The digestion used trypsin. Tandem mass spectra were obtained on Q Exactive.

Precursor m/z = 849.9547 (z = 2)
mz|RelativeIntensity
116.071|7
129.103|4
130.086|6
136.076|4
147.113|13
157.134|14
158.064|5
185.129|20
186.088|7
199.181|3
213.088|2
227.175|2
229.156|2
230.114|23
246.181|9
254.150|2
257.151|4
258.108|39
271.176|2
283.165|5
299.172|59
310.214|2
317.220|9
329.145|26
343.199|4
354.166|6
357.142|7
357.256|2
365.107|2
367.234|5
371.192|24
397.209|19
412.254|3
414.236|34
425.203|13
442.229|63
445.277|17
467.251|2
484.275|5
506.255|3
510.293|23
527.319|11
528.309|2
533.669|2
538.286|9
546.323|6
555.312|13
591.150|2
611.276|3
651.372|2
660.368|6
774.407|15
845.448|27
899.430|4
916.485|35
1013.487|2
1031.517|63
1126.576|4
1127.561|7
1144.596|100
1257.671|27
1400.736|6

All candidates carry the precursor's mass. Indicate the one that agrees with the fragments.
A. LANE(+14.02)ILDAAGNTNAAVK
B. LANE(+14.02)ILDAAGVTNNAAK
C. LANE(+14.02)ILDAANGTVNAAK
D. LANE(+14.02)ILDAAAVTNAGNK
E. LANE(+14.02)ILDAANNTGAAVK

Option E: LANE(+14.02)ILDAANNTGAAVK.

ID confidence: strong
Fragment annotation:
147.113 → y1
246.181 → y2
317.220 → y3
445.277 → y5
546.323 → y6
660.368 → y7
774.407 → y8
845.448 → y9
916.485 → y10
1031.517 → y11
1144.596 → y12
1257.671 → y13
1400.736 → y14
185.129 → b2
299.172 → b3
442.229 → b4
555.312 → b5
129.103 → y1-H2O
130.086 → y1-NH3
229.156 → y2-NH3
528.309 → y6-H2O
1126.576 → y12-H2O
1127.561 → y12-NH3
425.203 → b4-NH3
538.286 → b5-NH3
651.372 → b6-NH3
157.134 → a2
271.176 → a3
414.236 → a4
527.319 → a5
186.088 → int. AN
199.181 → int. IL-CO
227.175 → int. IL
230.114 → int. TGA
257.151 → int. E(+14.02)I
258.108 → int. NE(+14.02)
329.145 → int. ANE(+14.02)
371.192 → int. NE(+14.02)I
484.275 → int. NE(+14.02)IL